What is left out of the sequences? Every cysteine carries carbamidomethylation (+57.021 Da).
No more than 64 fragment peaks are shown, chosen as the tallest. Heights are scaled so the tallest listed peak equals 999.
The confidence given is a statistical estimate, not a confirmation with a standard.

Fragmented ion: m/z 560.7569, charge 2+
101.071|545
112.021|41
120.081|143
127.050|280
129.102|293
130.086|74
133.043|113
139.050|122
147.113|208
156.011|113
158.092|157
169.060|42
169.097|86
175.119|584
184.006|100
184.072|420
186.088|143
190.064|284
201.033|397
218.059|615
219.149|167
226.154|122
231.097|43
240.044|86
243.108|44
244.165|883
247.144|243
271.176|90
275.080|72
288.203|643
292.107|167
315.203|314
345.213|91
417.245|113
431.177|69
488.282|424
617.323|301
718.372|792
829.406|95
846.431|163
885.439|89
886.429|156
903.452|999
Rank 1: GCGQTEAEIR 99%
Mods: only the fixed ones | Molecular formula: C43H73N15O18S | Calculated mass: 1119.4979 Da | Intensity explained: 59% | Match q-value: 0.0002 | Neutral mass: 1119.499 Da | Residues the ladder does not order: G1-C2
What each peak is:
* 101.071 = imm(Q)
* 133.043 = imm(C(cam))
* 158.092 = y1-17
* 175.119 = y1
* 186.088 = internal GQ
* 190.064 = a2
* 218.059 = b2
* 231.097 = internal TE
* 271.176 = y2-17
* 275.080 = b3
* 288.203 = y2
* 417.245 = y3
* 431.177 = internal TEAE
* 488.282 = y4
* 617.323 = y5
* 718.372 = y6
* 829.406 = y7-17
* 846.431 = y7
* 885.439 = y8-18
* 886.429 = y8-17
* 903.452 = y8

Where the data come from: The sample is from Synechococcus elongatus PCC 7942 = FACHB-805. Conditions of this sample: strain: PCC 7942; material: isolated thylakoid membranes; genotype: wild type; medium: BG11; treatment: growth light (40 µmol photons m-2 s-1); time: 14 days. Proteolysis: trypsin. MS instrument: Q Exactive.